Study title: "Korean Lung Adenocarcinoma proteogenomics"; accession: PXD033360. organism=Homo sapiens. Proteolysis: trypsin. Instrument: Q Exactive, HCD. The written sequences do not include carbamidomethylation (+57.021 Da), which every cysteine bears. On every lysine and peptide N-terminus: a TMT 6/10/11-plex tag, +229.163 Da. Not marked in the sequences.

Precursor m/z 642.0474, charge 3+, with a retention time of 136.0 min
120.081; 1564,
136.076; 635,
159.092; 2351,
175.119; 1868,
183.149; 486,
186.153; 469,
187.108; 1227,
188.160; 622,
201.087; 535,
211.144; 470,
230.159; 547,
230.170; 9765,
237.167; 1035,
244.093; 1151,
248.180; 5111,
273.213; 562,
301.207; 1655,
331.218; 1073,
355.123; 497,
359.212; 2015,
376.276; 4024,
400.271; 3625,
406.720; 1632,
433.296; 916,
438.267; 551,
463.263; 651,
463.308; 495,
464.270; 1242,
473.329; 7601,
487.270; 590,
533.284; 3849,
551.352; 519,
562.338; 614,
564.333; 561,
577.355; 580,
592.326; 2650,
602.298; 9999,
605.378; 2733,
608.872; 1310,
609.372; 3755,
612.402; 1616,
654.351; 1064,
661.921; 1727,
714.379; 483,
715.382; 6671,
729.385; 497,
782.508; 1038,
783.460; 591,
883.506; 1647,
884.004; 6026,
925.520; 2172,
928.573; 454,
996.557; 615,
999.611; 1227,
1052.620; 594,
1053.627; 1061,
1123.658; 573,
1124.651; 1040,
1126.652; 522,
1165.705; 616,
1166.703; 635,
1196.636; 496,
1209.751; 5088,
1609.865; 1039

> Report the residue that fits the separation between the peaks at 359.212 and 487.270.
For a gap of 128.058, the match is glutamine (Q), with residue mass 128.059.

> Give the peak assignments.
y1+ +K (376.276), y2+ +P (473.329), y2++ (237.167), y5++ +AVR (400.271), y6+ +E (928.573), y7+ +A (999.611), y9+ +PL (1209.751), y9++ (605.378), y10++ +L (661.921), y12++ +QD (783.460), b1+ +E (359.212), b2+ +Q (487.270), b3+ +D (602.298), b4+ +L (715.382), b6+ +PL (925.520), b7+ +A (996.557), b9+ +EA (1196.636), y3-NH3+ (612.402), y5-NH3+ (782.508), a1+ (331.218), int. LP-CO (183.149), int. AE (201.087), int. LP (211.144), int. QD (244.093), cleaved tag (230.170)

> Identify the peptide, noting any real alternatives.
#1 EQDLPLAEAVRPK - 0.99

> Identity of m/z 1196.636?
The signal at m/z 1196.636 is annotated b9+: the first 9 residues (EQDLPLAEA), charge 1+.

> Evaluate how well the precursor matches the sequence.
We calculate m/z 642.0471, so the error is +0.4 ppm.

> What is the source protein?
Synapse-associated protein 1 (SYAP1, Q96A49), residues 235 to 247.

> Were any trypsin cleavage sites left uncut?
None present.